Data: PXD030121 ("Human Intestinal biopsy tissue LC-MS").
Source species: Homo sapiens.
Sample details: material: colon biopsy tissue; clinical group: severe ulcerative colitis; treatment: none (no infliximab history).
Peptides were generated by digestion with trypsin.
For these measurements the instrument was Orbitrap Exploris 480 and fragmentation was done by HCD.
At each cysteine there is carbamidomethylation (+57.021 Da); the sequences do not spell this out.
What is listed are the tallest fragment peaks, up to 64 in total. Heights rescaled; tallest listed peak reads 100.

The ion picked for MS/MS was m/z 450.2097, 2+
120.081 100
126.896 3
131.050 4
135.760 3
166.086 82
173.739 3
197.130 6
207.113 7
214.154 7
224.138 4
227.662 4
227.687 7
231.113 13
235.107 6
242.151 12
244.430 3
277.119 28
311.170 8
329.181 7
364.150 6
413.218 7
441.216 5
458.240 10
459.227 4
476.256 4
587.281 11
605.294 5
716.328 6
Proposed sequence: QLSFEEF (confidence 0.99)
Mods: none | Formula: C42H58N8O14 | Mass error: -2.7 ppm | Matched intensity: 84% | Cleavages seen: 5 of 6 | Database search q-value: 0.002 | From protein: Protein S100-A9 (S100A9, P06702) | Residues: 73-79 | Organism: Homo sapiens | Termini: one end was not made by the enzyme | Stretches of unproven order: Q1-L2
Peak assignments: immonium F at 120.08 | y1 at 166.09 | internal SF-CO at 207.11 | a2 at 214.15 | b2-H2O at 224.14 | internal SF at 235.11 | b2 at 242.15 | y2-H2O at 277.12 | b3-H2O at 311.17 | b3 at 329.18 | internal SFE at 364.15 | b4-H2O at 458.24 | b4-NH3 at 459.23 | b4 at 476.26 | b5-H2O at 587.28 | b5 at 605.29 | b6-H2O at 716.33